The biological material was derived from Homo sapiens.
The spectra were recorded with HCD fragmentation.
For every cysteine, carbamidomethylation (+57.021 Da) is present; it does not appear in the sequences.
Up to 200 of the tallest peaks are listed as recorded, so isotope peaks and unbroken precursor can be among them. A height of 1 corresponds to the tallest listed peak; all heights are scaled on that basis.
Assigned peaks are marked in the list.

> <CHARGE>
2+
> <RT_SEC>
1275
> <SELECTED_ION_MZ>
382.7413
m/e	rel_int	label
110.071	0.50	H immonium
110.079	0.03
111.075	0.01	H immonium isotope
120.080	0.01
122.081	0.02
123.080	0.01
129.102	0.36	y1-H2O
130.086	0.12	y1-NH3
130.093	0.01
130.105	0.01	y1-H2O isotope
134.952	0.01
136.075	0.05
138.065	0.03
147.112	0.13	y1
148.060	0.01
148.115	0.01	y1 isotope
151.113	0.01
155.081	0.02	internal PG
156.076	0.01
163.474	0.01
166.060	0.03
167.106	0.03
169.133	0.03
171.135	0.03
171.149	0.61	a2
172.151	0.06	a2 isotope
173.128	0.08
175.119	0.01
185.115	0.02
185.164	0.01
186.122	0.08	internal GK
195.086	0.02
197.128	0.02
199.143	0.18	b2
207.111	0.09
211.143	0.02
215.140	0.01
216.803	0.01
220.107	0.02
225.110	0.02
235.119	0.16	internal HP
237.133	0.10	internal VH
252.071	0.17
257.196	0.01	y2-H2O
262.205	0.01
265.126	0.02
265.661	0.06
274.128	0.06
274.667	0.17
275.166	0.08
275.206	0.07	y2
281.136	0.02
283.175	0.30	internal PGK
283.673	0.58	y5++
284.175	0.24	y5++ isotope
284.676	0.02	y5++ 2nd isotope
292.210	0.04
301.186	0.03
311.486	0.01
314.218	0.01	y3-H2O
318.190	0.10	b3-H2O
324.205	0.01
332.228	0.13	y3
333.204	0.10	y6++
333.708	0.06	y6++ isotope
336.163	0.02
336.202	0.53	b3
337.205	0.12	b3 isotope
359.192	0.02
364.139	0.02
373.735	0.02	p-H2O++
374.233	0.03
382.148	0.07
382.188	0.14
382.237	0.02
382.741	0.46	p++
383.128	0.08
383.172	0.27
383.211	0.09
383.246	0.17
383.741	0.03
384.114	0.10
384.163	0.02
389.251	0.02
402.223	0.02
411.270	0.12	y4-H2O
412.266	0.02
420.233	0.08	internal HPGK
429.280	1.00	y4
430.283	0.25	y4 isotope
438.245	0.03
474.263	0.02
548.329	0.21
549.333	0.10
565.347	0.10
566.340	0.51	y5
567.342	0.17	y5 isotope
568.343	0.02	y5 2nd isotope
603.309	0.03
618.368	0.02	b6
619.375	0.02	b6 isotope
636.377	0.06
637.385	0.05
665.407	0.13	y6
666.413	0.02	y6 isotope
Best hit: VVHPGKK
Confidence: very strong, 99%
Alternatives: nothing close
PTMs: none | Calculated mass: 763.4705 Da | Matched intensity: 71% | Bond coverage: 6 of 6 | Protein match: Dihydropyrimidinase-related protein 5 (DPYSL5, Q9BPU6) | Residues: 499-505 | Taxon: Homo sapiens | Order taken from the database: none